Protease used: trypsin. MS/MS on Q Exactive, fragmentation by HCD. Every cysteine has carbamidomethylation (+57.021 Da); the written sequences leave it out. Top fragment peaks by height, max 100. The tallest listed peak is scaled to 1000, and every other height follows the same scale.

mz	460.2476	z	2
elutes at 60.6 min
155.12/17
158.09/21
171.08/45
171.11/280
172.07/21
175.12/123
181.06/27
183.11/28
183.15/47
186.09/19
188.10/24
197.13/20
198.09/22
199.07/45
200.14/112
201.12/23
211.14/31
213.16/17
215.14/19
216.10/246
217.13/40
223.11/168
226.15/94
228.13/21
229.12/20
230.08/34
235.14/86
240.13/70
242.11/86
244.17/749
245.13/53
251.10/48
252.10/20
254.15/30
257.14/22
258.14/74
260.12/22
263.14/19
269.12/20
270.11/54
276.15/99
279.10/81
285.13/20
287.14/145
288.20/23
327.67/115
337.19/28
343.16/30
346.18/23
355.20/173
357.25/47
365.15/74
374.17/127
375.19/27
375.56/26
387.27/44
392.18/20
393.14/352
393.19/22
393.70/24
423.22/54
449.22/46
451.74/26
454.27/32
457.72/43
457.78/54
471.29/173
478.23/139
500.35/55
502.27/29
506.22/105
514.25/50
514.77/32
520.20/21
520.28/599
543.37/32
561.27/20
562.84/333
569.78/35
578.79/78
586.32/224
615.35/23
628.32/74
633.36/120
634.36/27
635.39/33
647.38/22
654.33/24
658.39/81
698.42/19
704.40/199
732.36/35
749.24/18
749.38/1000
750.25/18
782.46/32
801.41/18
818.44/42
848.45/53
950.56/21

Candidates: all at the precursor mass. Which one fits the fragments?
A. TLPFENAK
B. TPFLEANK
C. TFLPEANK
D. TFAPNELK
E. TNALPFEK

E. b and y ions matched in the spectrum: 2 for A, 2 for B, 1 for C, 1 for D and 8 for E.

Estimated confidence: 0.99
Annotated peaks: 188.10 (a2), 198.09 (b2-H2O), 199.07 (b2-NH3), 216.10 (b2), 258.14 (y2-H2O), 269.12 (b3-H2O), 270.11 (b3-NH3), 276.15 (y2), 287.14 (b3), 374.17 (internal PFE), 423.22 (y3), 502.27 (y4-H2O), 520.28 (y4), 615.35 (y5-H2O), 633.36 (y5), 704.40 (y6), 801.41 (y7-NH3), 818.44 (y7)